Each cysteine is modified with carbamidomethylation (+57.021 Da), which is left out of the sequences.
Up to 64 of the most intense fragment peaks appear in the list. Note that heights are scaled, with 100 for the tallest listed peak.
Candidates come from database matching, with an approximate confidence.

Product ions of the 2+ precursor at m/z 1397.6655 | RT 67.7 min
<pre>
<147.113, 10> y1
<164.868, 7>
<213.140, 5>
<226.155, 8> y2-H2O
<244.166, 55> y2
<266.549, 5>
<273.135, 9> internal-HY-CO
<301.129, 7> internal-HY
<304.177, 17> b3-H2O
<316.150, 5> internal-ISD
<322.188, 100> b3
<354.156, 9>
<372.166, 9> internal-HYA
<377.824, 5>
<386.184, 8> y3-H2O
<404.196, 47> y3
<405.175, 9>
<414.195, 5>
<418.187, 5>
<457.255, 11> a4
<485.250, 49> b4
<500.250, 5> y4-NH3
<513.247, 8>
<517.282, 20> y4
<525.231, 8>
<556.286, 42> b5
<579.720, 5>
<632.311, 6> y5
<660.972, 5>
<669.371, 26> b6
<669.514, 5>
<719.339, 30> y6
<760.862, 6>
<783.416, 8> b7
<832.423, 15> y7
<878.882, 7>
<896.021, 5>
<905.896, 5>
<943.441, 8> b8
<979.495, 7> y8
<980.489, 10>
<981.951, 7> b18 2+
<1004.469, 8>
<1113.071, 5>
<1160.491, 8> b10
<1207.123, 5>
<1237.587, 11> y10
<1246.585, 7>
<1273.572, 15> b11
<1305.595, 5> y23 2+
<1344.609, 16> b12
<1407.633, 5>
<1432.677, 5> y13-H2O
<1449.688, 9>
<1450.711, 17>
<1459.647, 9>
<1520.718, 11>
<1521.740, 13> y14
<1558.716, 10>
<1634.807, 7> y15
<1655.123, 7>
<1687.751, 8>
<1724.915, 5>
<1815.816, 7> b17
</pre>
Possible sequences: {"AIHYALNCCGLAGGVEQ[Deamidated]FISDICPK": "90%"}
Mods: deamidation on Q17
Monoisotopic mass: 2793.2924 Da
Precursor mass error: +8.6 ppm
Share of listed intensity explained: 73%
Cleavages seen: 19 of 24
Neutral mass: 2793.316 Da
Order taken from the database: A1-I2, C9-G10, G13-V15, E16-Q17

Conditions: The origin of the sample is Homo sapiens. Recorded for this sample: clinical group: histologically normal; time: fetal; material: testis; extract: basic reversed-phase peptide fractionation; method: basic reversed-phase fractionation, LTQ Orbitrap Elite; fraction: 01. Proteins were subjected to digestion with trypsin. Method used for fragmentation: HCD.